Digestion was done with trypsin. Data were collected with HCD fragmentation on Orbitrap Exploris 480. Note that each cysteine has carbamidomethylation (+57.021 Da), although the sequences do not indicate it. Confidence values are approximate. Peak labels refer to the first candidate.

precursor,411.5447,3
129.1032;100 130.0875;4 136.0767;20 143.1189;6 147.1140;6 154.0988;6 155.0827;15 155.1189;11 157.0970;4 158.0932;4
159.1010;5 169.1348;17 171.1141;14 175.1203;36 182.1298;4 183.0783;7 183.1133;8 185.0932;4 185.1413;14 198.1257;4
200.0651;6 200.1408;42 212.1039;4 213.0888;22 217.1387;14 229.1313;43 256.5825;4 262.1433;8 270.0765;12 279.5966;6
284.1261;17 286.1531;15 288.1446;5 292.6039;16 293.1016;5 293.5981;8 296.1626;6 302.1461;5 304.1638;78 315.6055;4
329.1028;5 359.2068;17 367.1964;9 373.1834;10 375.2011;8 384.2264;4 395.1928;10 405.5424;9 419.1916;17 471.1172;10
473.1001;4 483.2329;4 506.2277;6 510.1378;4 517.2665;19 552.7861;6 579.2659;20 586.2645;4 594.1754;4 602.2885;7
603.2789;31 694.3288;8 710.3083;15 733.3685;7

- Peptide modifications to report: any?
  No.

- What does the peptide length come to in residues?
  The peptide has 11 residues.

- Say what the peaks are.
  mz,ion
136.0767,imm Y
158.0932,y1-NH3+
175.1203,y1+
183.0783,b2-NH3+
229.1313,a3+
359.2068,y3+
405.5424,parent-H2O+++
483.2329,b5-NH3+
517.2665,y9++
552.7861,y10++
694.3288,b7-NH3+
733.3685,y6+

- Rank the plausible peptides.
  QAGSRPNYPSR, probability 0.99

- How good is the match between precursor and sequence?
  A theoretical m/z of 411.5425 puts the error at +5.3 ppm.

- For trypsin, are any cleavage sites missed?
  None were missed.

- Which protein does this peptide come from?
  Clathrin light chain (A0A8R1WHL9), residues 196 to 206; number of other genes with the same peptide: 1.